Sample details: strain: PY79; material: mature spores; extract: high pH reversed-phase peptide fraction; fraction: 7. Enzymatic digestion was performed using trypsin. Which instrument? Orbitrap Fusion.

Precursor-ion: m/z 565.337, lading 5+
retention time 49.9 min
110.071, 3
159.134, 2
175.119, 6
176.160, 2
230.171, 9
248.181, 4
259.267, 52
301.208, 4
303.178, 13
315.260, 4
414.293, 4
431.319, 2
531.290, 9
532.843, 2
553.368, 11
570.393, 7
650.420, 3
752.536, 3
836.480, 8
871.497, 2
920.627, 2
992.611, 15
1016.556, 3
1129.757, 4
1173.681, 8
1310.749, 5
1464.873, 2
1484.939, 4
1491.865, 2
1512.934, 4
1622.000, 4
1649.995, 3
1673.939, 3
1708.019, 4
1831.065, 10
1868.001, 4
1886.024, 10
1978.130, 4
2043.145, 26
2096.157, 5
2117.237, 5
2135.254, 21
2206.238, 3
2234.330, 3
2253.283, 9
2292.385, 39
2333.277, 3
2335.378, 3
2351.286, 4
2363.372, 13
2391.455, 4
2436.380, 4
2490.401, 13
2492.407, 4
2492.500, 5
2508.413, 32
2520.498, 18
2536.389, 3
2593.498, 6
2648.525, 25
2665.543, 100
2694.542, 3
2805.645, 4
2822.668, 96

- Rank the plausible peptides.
  (+229.16)-ALRPLPDK(+229.16)YHGLK(+229.16)DVEQR (99%)

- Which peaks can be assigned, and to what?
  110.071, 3 Imm-H
159.134, 2 unknown
175.119, 6 y1
176.160, 2 unknown
230.171, 9 tag ion
248.181, 4 unknown
259.267, 52 unknown
301.208, 4 b1
303.178, 13 y2
315.260, 4 unknown
414.293, 4 b2
431.319, 2 unknown
531.290, 9 y4
532.843, 2 unknown
553.368, 11 b3-17
570.393, 7 b3
650.420, 3 b4-17
752.536, 3 unknown
836.480, 8 unknown
871.497, 2 unknown
920.627, 2 unknown
992.611, 15 b7
1016.556, 3 unknown
1129.757, 4 unknown
1173.681, 8 y8
1310.749, 5 y9
1464.873, 2 unknown
1484.939, 4 a9
1491.865, 2 unknown
1512.934, 4 b9
1622.000, 4 a10
1649.995, 3 b10
1673.939, 3 unknown
1708.019, 4 unknown
1831.065, 10 y11
1868.001, 4 unknown
1886.024, 10 unknown
1978.130, 4 unknown
2043.145, 26 y13
2096.157, 5 unknown
2117.237, 5 unknown
2135.254, 21 unknown
2206.238, 3 unknown
2234.330, 3 unknown
2253.283, 9 y15
2292.385, 39 b14
2333.277, 3 unknown
2335.378, 3 unknown
2351.286, 4 unknown
2363.372, 13 unknown
2391.455, 4 b15
2436.380, 4 unknown
2490.401, 13 unknown
2492.407, 4 unknown
2492.500, 5 a16
2508.413, 32 unknown
2520.498, 18 b16
2536.389, 3 unknown
2593.498, 6 unknown
2648.525, 25 unknown
2665.543, 100 unknown
2694.542, 3 unknown
2805.645, 4 unknown
2822.668, 96 p